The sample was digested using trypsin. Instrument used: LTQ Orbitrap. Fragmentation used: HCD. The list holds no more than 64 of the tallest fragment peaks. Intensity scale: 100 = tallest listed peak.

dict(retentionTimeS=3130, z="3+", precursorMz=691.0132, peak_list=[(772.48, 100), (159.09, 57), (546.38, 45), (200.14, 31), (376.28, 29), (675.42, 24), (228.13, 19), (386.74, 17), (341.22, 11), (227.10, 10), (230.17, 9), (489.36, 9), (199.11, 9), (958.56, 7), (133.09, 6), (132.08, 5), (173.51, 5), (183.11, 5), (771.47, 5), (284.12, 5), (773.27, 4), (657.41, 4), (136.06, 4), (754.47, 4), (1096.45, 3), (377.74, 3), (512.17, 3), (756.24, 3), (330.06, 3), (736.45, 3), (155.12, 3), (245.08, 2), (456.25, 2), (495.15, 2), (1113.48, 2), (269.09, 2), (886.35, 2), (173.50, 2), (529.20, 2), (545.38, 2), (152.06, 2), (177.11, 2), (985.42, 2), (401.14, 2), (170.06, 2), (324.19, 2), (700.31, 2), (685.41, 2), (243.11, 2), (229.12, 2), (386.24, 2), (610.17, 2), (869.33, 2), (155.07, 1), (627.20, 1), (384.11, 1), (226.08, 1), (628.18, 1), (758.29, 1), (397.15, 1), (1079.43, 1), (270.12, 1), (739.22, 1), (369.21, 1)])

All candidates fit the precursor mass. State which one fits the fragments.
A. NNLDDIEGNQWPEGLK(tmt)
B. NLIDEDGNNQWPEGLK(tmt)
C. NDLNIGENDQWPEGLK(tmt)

B

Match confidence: 99%
Matched peaks:
mz,ion
376.28,y1
489.36,y2
546.38,y3
675.42,y4
772.48,y5
386.74,y5^2
958.56,y6
228.13,b2
341.22,b3
456.25,b4
700.31,b6
985.42,b9
1113.48,b10
657.41,y4-H2O
754.47,y5-H2O
377.74,y5-H2O^2
324.19,b3-NH3
1096.45,b10-NH3
200.14,a2
199.11,internal PE-CO
227.10,internal PE
229.12,internal ID
243.11,internal NQ
245.08,internal DE
284.12,internal PEG
401.14,internal DGNN
159.09,immonium W
230.17,whole tag